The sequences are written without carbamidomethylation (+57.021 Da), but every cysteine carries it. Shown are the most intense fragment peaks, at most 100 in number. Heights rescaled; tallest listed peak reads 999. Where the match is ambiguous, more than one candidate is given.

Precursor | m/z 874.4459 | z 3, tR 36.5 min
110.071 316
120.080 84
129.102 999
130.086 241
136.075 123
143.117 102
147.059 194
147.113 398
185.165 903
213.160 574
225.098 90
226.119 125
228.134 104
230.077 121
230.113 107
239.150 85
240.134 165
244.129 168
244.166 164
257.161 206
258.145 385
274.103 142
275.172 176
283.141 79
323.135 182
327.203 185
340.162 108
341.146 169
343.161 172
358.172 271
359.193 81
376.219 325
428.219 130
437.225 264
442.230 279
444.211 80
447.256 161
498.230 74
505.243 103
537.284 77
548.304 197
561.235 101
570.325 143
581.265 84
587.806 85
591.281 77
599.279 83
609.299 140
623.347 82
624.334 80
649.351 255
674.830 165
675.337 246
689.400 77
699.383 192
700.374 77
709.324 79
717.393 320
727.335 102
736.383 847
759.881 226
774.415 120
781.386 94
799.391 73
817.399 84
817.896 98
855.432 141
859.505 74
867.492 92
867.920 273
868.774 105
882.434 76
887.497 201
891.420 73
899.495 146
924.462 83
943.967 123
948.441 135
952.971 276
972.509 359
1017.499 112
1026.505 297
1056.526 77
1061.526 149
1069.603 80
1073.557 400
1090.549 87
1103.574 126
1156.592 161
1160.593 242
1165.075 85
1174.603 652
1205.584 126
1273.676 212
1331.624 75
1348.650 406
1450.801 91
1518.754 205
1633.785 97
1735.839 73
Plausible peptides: no peptide assigned

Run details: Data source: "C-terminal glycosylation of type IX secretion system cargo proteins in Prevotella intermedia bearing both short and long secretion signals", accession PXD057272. organism=Prevotella intermedia ATCC 25611 = DSM 20706. Experimental condition: strain: ATCC 25611; medium: brain-heart infusion and tryptic soy broth with hemin, vitamin K and cysteine; time: 24 h growth. The proteins underwent trypsin digestion. Spectra from Orbitrap Fusion Lumos.